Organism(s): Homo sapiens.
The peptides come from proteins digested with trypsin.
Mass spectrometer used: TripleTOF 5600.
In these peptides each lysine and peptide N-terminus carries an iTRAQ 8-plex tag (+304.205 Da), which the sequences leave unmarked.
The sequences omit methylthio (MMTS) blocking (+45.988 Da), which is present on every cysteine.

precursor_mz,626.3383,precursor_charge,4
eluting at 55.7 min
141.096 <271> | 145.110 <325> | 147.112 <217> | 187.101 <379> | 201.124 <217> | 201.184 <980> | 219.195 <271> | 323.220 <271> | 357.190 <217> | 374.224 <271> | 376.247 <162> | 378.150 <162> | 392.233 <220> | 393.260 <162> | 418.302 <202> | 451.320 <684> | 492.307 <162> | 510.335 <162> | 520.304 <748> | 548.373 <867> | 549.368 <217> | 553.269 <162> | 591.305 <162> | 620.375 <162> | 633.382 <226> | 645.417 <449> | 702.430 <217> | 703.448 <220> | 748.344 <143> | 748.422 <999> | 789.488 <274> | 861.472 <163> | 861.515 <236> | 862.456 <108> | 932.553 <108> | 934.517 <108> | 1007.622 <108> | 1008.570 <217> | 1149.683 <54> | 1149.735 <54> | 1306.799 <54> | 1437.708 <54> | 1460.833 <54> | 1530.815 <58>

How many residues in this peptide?
A total of 18 residues.

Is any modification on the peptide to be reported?
None to report.

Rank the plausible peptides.
SQLDLFDDVGTFASGPPK - high, 99%

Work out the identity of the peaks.
451.320 y1 | 548.373 y2 | 645.417 y3 | 323.220 y3²⁺ | 789.488 y5 | 520.304 b2 | 633.382 b3 | 748.422 b4 | 861.515 b5 | 1008.570 b6 | 492.307 a2

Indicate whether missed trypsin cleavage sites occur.
No missed sites.

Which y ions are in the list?
y1, y2, y3 and y5.